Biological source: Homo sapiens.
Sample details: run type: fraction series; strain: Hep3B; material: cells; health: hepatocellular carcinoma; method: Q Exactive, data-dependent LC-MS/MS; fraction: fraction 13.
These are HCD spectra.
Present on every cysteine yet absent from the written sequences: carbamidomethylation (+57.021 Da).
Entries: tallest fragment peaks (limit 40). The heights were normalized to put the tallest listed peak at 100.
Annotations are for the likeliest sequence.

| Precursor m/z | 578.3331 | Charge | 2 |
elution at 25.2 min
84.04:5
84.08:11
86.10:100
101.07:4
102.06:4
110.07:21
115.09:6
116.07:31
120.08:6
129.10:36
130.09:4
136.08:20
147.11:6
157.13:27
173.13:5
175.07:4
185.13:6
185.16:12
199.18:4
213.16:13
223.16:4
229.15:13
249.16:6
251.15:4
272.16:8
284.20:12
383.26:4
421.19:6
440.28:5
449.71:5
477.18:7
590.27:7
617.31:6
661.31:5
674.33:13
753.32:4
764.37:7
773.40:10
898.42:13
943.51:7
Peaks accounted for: 147.11 is y1 +K | 421.19 is y4 +GCG | 617.31 is y6 +PV | 674.33 is y7 +G | 773.40 is y8 +V | 943.51 is y10 +AV | 213.16 is b2 +LV | 284.20 is b3 +A | 383.26 is b4 +V | 129.10 is y1-H2O | 130.09 is y1-NH3 | 185.16 is a2 | 84.08 is imm(K-NH3) | 86.10 is imm(L/I)
Sequences that fit: {"LVAVVGPVGCGK": "99%"}
Monoisotopic mass: 1154.6482 Da
Explained intensity: 51%
Observed mass: 1154.652 Da